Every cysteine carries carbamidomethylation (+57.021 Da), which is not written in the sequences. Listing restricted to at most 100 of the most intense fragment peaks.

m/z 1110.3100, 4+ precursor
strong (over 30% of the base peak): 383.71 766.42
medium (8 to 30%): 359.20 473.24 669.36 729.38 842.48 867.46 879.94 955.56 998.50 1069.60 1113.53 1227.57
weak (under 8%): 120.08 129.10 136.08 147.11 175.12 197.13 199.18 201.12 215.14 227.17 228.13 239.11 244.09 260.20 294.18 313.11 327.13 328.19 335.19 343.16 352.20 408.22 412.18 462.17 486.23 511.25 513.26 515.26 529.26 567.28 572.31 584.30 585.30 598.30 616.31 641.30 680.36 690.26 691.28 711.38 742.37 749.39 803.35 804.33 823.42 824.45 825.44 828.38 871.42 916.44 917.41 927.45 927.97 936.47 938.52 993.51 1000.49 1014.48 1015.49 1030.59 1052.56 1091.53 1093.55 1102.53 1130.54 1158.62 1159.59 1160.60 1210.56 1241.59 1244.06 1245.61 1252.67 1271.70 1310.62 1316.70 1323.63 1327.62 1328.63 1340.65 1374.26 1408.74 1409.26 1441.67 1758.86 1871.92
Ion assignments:
y1	175.12
y3	359.20
y4	473.24
y5	572.31
y6	669.36
y6 2+	335.19
y7	766.42
y7 2+	383.71
y8	867.46
y9	998.50
y10	1113.53
y11	1227.57
y12	1340.65
b2	239.11
b3	352.20
b4	515.26
b5	616.31
b6	729.38
b7	842.48
b8	955.56
b9	1069.60
b15	1758.86
b15 2+	879.94
b16 2+	936.47
y7-NH3	749.39
y12-NH3	1323.63
b5-H2O	598.30
b6-H2O	711.38
b9-NH3	1052.56
b15-NH3 2+	871.42
b16-NH3 2+	927.97
int PV	197.13
int LI-CO	199.18
int TL	215.14
int LI	227.17
int LN	228.13
int DQ	244.09
int PPV	294.18
int NPD	327.13
int LVD	328.19
int VDQ	343.16
int PPVN	408.22
int NDMT	462.17
int PDNSFE	690.26
immonium F	120.08
immonium Y	136.08
Peptide candidates:
- THLYTLILNPDNSFEILVDQSVVNSGNLLNDMTPPVNPSR via the M+1 peak	75%
- THLYTLILNPDNSFEILVDQSVVN[Deamidated]SGNLLNDMTPPVNPSR	5%
- THLYTLILNPDNSFEILVDQSVVNSGN[Deamidated]LLNDMTPPVNPSR	5%
Protein: Calnexin (CANX, P27824)
Protein positions: 235-274
Taxon: Homo sapiens
Neutral mass: 4437.211 Da (M+1 peak)

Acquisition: Sample: Homo sapiens. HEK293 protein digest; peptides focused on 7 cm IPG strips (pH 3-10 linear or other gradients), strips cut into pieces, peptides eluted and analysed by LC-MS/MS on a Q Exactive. Experimental condition: run type: fraction series; strain: HEK293; material: cells; dose: 1 mg peptide; fraction: 01. The digestion used trypsin. Fragmentation used: HCD.